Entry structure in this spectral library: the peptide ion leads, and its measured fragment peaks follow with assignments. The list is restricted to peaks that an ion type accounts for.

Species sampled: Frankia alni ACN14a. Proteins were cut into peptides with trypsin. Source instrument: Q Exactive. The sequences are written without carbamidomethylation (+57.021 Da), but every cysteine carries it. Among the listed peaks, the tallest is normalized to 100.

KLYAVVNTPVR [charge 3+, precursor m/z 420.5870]
ion at 87.056, 10.5 = imm N
ion at 136.076, 100.0 = imm Y
ion at 143.118, 11.6 = int(AV-CO)
ion at 158.093, 4.0 = y1-NH3
ion at 171.113, 5.9 = int(AV)
ion at 175.119, 48.8 = y1
ion at 186.124, 10.3 = y3^2
ion at 214.119, 4.8 = int(VN)
ion at 216.098, 4.4 = int(NT)
ion at 235.108, 6.9 = int(YA)
ion at 274.188, 9.0 = y2
ion at 284.664, 6.0 = y5-H2O^2
ion at 334.178, 5.3 = int(YAV)
ion at 348.194, 6.9 = int(LYA)
ion at 354.214, 8.2 = y3-NH3
ion at 371.240, 54.3 = y3
ion at 405.248, 5.3 = b3
ion at 459.259, 6.1 = b4-NH3
ion at 472.288, 14.4 = y4
ion at 476.287, 20.2 = b4
ion at 568.322, 27.6 = y5-H2O
ion at 569.309, 18.5 = y5-NH3
ion at 575.356, 44.0 = b5
ion at 586.333, 34.6 = y5
ion at 667.389, 7.3 = y6-H2O
ion at 674.425, 7.3 = b6
ion at 685.401, 5.5 = y6
P(correct): 0.99

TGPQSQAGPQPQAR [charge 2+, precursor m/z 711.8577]
ion at 101.072, 6.1 = imm Q
ion at 175.119, 17.5 = y1
ion at 198.124, 5.1 = int(PQ-CO)
ion at 226.119, 66.1 = int(PQ)
ion at 246.156, 5.2 = y2
ion at 283.140, 5.6 = int(GPQ)
ion at 313.150, 5.4 = int(PQS)
ion at 384.188, 9.7 = b4
ion at 441.213, 5.1 = int(PQSQ)
ion at 454.240, 6.1 = y4-NH3
ion at 471.270, 62.8 = y4
ion at 624.311, 22.0 = y12-NH3^2
ion at 632.823, 49.0 = y12^2
ion at 696.380, 46.6 = y6
ion at 753.402, 100.0 = y7
ion at 824.438, 89.1 = y8
ion at 952.498, 41.8 = y9
ion at 1039.534, 76.2 = y10
P(correct): 0.99

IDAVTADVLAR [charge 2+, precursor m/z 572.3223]
ion at 86.097, 57.7 = imm L/I
ion at 143.118, 16.7 = int(AV-CO)
ion at 145.097, 1.1 = int(TA-CO)
ion at 157.133, 3.3 = int(LA-CO)
ion at 159.076, 2.4 = int(DA-CO)
ion at 171.113, 7.0 = int(AV)
ion at 173.092, 2.3 = int(TA)
ion at 175.119, 16.8 = y1
ion at 185.128, 2.0 = int(LA)
ion at 185.164, 2.3 = int(VL-CO)
ion at 187.071, 4.3 = int(DA)
ion at 201.123, 24.6 = a2
ion at 213.160, 1.2 = int(VL)
ion at 229.118, 75.1 = b2
ion at 246.157, 4.9 = y2
ion at 272.160, 3.3 = a3
ion at 282.145, 1.2 = b3-H2O
ion at 286.140, 6.1 = int(DAV)
ion at 288.119, 2.1 = int(TAD)
ion at 300.155, 61.0 = b3
ion at 342.218, 3.2 = y3-NH3
ion at 359.241, 6.1 = y3
ion at 371.229, 8.8 = a4
ion at 387.187, 4.6 = int(DAVT)
ion at 399.220, 3.8 = b4
ion at 449.259, 2.5 = y9-H2O^2
ion at 458.309, 27.2 = y4
ion at 482.262, 2.5 = b5-H2O
ion at 500.273, 1.9 = b5
ion at 644.373, 24.5 = y6
ion at 728.396, 1.1 = y7-NH3
ion at 745.420, 100.0 = y7
ion at 844.488, 24.8 = y8
ion at 915.526, 34.6 = y9
ion at 1030.553, 20.5 = y10
P(correct): 0.99

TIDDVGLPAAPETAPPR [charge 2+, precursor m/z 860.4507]
ion at 169.097, 1.4 = int(PA)
ion at 175.119, 2.6 = y1
ion at 187.144, 12.0 = a2
ion at 197.128, 1.2 = b2-H2O
ion at 215.102, 1.1 = int(DV)
ion at 215.139, 8.3 = b2
ion at 231.061, 1.1 = int(DD)
ion at 240.135, 1.7 = int(PAA)
ion at 272.124, 2.7 = int(DVG)
ion at 302.135, 1.4 = int(ETA)
ion at 330.128, 2.4 = int(DDV)
ion at 330.166, 3.0 = b3
ion at 344.145, 2.6 = int(IDD)
ion at 352.197, 2.6 = y3-NH3
ion at 353.220, 2.1 = int(LPAA)
ion at 367.234, 1.3 = int(VGLP)
ion at 369.224, 7.1 = y3
ion at 399.185, 1.2 = int(APET)
ion at 427.181, 2.9 = b4-H2O
ion at 440.259, 1.6 = y4
ion at 445.193, 7.6 = b4
ion at 503.771, 1.2 = y10^2
ion at 516.267, 1.9 = a5
ion at 526.249, 2.3 = b5-H2O
ion at 541.311, 3.0 = y5
ion at 544.260, 1.2 = b5
ion at 583.272, 11.0 = b6-H2O
ion at 601.282, 5.6 = b6
ion at 686.372, 1.5 = a7
ion at 696.356, 4.0 = b7-H2O
ion at 714.371, 2.6 = b7
ion at 767.404, 13.7 = y7
ion at 838.441, 4.4 = y8
ion at 909.478, 2.9 = y9
ion at 989.511, 1.1 = y10-NH3
ion at 1006.531, 100.0 = y10
ion at 1119.620, 4.2 = y11
ion at 1176.637, 24.5 = y12
ion at 1505.769, 2.3 = y15
P(correct): 0.99

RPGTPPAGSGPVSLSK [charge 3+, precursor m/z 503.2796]
ion at 127.087, 7.3 = int(PG-CO)
ion at 129.102, 14.8 = y1-H2O
ion at 130.086, 6.7 = y1-NH3
ion at 145.060, 5.6 = int(GS)
ion at 147.113, 13.0 = y1
ion at 155.081, 12.0 = int(PG)
ion at 234.145, 19.4 = y2
ion at 246.140, 18.9 = b5-H2O^2
ion at 255.145, 63.8 = b5^2
ion at 266.149, 6.2 = int(PPA)
ion at 303.671, 15.0 = b6^2
ion at 315.695, 26.1 = y6^2
ion at 344.208, 6.9 = y7^2
ion at 347.226, 5.5 = y3
ion at 367.700, 7.7 = b8^2
ion at 384.236, 11.4 = a4
ion at 394.220, 33.6 = b4-H2O
ion at 407.229, 7.0 = y9-H2O^2
ion at 412.230, 100.0 = b4
ion at 430.720, 6.3 = b10-H2O^2
ion at 434.261, 29.0 = y4
ion at 491.269, 6.1 = b5-H2O
ion at 533.330, 12.6 = y5
ion at 548.802, 7.6 = y12^2
ion at 630.383, 29.2 = y6
ion at 677.371, 19.1 = b7
ion at 687.405, 24.5 = y7
ion at 734.396, 17.4 = b8
ion at 774.441, 13.4 = y8
ion at 813.448, 7.2 = y9-H2O
ion at 831.458, 34.5 = y9
ion at 878.454, 7.3 = b10
ion at 902.494, 17.1 = y10
P(correct): 0.99